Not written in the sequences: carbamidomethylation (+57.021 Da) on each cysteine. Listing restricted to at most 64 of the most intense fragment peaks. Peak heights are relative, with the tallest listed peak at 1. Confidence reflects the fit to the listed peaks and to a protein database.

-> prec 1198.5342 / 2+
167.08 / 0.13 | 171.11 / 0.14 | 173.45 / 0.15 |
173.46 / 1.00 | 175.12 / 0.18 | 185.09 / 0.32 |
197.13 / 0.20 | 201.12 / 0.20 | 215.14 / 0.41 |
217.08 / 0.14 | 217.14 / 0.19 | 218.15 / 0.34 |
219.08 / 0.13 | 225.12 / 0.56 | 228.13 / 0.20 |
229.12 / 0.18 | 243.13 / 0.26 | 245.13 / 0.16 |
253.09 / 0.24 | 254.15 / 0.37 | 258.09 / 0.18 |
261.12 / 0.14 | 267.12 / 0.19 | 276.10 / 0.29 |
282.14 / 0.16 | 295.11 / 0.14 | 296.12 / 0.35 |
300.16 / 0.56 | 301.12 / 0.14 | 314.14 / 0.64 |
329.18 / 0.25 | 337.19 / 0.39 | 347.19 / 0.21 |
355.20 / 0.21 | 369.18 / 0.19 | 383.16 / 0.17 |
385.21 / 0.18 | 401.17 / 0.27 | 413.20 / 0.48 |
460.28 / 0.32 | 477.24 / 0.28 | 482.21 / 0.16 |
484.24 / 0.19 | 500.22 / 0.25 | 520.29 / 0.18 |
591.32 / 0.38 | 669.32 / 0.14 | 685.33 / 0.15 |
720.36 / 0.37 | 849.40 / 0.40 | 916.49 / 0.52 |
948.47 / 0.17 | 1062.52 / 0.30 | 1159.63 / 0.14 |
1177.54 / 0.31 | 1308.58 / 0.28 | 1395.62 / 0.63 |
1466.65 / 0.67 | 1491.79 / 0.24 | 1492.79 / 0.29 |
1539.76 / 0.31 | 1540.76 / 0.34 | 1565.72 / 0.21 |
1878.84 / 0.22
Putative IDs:
- ELGMSPSEVASMDNVEEMLEAK, confident
PTMs: none | Chemical formula: C98H162N24O39S3 | Monoisotopic mass: 2395.0593 Da | Error: -2.3 ppm | Cleavages seen: 16 of 21 | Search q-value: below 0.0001 | From protein: Uncharacterized protein (HMPREF0397_2094, D5RFV9) | Protein positions: 68-89 | Protein's organism: Fusobacterium nucleatum
Interpreted peaks:
167.08  internal-SP-H2O
171.11  internal-LG
185.09  internal-SP
201.12  y2-NH3
215.14  a2
217.08  internal-SE
217.14  internal-ML-CO
218.15  y2
219.08  internal-MS
225.12  b2-H2O
229.12  internal-EV
243.13  b2
245.13  internal-ML
258.09  internal-GMS-H2O
276.10  internal-GMS
282.14  b3-H2O
296.12  internal-PSE-H2O
300.16  b3
314.14  internal-PSE
329.18  y3-H2O
347.19  y3
401.17  internal-SPSE
413.20  internal-PSEV
460.28  y4
484.24  internal-PSEVA
500.22  b5-H2O
591.32  y5
720.36  y6
849.40  y7
948.47  y8
1062.52  y9
1177.54  y10
1308.58  y11
1395.62  y12
1466.65  y13
1565.72  y14
1878.84  y17

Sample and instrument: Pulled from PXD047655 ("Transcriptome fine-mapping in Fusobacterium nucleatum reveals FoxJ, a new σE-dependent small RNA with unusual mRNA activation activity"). Origin (species): Fusobacterium nucleatum subsp. nucleatum ATCC 23726. Sample details: strain: ATCC 23726; material: cells; genome: NZ_CP028109.1. Protease used: trypsin. Precursors were fragmented using HCD; instrument: Orbitrap Fusion.